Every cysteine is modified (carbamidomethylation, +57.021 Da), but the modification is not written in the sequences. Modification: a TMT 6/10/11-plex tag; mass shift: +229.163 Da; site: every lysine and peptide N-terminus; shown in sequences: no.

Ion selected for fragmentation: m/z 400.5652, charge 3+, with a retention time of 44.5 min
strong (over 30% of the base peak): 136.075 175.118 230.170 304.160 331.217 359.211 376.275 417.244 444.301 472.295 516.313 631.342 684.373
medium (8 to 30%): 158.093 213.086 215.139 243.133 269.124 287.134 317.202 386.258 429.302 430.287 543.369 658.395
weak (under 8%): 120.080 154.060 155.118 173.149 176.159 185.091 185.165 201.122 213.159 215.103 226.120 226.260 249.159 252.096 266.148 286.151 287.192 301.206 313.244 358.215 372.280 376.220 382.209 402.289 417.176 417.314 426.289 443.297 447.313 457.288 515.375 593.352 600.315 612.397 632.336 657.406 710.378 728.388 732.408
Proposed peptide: ELPDVLER
Certainty: 0.99
Mods: only the fixed ones
Molecular formula: C50[13C]4H91N12[15N]O17
Bonds covered: 7 of 7
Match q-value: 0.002
Protein's organism: Homo sapiens
Order not fixed by the main ion series: none
Peak assignments: 158.09 -> y1-NH3 | 175.12 -> y1 | 185.09 -> int(PD-CO) | 185.17 -> int(VL-CO) | 213.09 -> int(PD) | 213.16 -> int(VL) | 215.10 -> int(DV) | 215.14 -> int(LE-CO) | 230.17 -> intact tag | 243.13 -> int(LE) | 286.15 -> y2-H2O | 287.13 -> y2-NH3 | 304.16 -> y2 | 331.22 -> a1 | 359.21 -> b1 | 417.24 -> y3 | 444.30 -> a2 | 472.30 -> b2 | 516.31 -> y4 | 631.34 -> y5 | 684.37 -> b4 | 710.38 -> y6-H2O | 728.39 -> y6

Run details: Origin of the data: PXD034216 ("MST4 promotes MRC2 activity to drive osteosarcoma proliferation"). Sample organism: Homo sapiens. Conditions of this sample: strain: SaOS-2; material: osteosarcoma cells; tmt mix: MST4 overexpression and empty vector control, three replicates each. Digestion protease: trypsin. Instrument and fragmentation method: Orbitrap Fusion, HCD.